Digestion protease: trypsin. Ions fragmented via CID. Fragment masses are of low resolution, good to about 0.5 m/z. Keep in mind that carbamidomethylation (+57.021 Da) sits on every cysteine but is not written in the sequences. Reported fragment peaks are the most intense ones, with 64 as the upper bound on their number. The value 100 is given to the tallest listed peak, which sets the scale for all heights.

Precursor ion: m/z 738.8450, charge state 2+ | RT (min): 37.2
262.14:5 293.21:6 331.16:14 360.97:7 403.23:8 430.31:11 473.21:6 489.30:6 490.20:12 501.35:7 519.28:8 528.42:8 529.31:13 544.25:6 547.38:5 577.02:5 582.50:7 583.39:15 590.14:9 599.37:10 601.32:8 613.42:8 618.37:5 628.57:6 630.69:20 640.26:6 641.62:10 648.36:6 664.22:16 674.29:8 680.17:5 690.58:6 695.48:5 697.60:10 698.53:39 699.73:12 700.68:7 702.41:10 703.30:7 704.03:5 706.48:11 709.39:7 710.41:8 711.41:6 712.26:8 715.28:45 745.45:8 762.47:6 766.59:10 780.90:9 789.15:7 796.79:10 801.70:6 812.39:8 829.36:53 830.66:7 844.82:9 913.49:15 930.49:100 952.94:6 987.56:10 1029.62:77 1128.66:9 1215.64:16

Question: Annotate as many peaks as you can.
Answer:
* 930.49 = y8
* 1029.62 = y9
* 829.36 = y7
* 715.28 = y6
* 1215.64 = y11
* 913.49 = y8-NH3
* 331.16 = b3-H2O
* 529.31 = b5-H2O
* 490.20 = y4
* 430.31 = b4-H2O
* 987.56 = b9
* 1128.66 = y10
* 812.39 = y7-NH3
* 745.45 = b7-NH3
* 519.28 = a5
* 601.32 = y5-NH3
* 762.47 = b7
* 648.36 = b6
* 473.21 = y4-NH3
* 547.38 = b5
* 262.14 = b2
* 618.37 = y5

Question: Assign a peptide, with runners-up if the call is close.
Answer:
* FNSVVTNPQGHYN - 99%

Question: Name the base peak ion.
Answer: Peak m/z 930.49 -> y8: the last 8 residues (TNPQGHYN), charge 1+.

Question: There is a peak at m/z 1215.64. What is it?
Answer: What appears at m/z 1215.64 is y11, namely the last 11 residues (SVVTNPQGHYN), charge 1+.

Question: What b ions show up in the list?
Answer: b2, b5, b6, b7 and b9.